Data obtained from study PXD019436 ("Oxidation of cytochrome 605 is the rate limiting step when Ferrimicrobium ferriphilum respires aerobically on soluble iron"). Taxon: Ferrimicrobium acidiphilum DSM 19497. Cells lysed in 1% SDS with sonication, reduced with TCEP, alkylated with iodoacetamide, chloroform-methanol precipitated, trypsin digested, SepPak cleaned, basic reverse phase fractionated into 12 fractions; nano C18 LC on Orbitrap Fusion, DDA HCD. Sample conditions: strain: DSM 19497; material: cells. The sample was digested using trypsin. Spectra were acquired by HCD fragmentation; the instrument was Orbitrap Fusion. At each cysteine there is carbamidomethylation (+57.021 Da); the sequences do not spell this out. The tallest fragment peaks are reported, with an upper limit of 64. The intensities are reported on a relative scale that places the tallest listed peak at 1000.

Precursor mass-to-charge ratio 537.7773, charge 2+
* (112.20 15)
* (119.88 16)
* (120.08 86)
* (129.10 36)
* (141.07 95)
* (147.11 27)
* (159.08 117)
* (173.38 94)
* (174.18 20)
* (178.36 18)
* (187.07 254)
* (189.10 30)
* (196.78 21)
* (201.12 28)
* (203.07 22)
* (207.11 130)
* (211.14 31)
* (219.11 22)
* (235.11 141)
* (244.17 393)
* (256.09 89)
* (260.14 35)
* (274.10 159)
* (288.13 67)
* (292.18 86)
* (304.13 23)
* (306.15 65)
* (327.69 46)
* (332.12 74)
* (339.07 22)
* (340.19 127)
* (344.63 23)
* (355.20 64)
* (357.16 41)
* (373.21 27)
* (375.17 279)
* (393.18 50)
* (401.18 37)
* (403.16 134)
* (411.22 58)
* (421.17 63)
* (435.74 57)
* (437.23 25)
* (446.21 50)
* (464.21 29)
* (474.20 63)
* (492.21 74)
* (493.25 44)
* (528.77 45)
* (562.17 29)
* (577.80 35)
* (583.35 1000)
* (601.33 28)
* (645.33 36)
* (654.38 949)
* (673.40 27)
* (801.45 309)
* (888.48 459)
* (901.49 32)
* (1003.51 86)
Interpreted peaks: y1 +K 147.11, y2 +P 244.17, y3 +E 373.21, y5 +PL 583.35, y5 2+ 292.18, y6 +A 654.38, y6 2+ 327.69, y7 +F 801.45, y8 +S 888.48, y9 +D 1003.51, b2 +AD 187.07, b3 +S 274.10, b4 +F 421.17, b5 +A 492.21, y1-H2O 129.10, y3-H2O 355.20, y8-H2O 2+ 435.74, y9-H2O 2+ 493.25, b3-H2O 256.09, b4-H2O 403.16, b5-H2O 474.20, a2 159.08, a4 393.18, a5 464.21, precursor-H2O 2+ 528.77, int DS 203.07, int SF-CO 207.11, int PL 211.14, int FA 219.11, int SF 235.11, int SFA-H2O 288.13, int SFA 306.15, int PLE 340.19, int APLE 411.22, immonium F 120.08
Call: ADSFAPLEPK
Estimated probability: 0.99
Modifications: none
Chemical formula: C49H75N11O16
Calculated mass: 1073.5393 Da
Error: +0.7 ppm
Matched intensity: 83%
Backbone bonds with an ion: 8 of 9
Protein match: Catalase-peroxidase (katG, A0A0D8FQQ1)
Order not fixed by the main ion series: P6-L7